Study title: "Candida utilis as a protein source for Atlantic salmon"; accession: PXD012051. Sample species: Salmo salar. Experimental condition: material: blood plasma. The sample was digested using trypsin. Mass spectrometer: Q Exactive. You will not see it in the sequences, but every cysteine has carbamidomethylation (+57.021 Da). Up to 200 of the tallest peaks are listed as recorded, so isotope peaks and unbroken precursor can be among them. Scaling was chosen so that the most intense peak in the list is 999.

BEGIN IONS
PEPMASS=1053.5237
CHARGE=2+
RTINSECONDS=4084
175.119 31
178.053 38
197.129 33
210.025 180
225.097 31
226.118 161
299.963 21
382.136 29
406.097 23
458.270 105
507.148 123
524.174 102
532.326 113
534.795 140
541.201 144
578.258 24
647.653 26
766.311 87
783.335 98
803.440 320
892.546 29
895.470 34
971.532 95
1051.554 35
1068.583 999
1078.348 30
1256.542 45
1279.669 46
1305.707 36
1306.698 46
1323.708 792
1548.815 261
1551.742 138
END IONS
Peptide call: TNGGNNPQPGTPPAPSSPFLR, probability 0.90
Molecular formula: C91H140N28O30; Monoisotopic mass: 2105.0290 Da; Share of listed intensity explained: 74%; Cleavages seen: 7 of 20; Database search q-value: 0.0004; Protein: Coagulation factor VIIi (f7i, A0ABM3D8P3); Position in protein: 322-342; Neutral mass: 2105.033 Da; Order taken from the database: T1-N6, P7-Q8, P9-T11, P13-A14, P15-S17, P18-L20
Marked peaks:
* 175.119 = y1
* 532.326 = y4
* 803.440 = y7
* 971.532 = y9
* 1068.583 = y10
* 534.795 = y10++
* 1323.708 = y13
* 1548.815 = y15
* 783.335 = b8
* 1051.554 = y10-NH3
* 541.201 = b6-NH3
* 766.311 = b8-NH3
* 226.118 = int(PQ)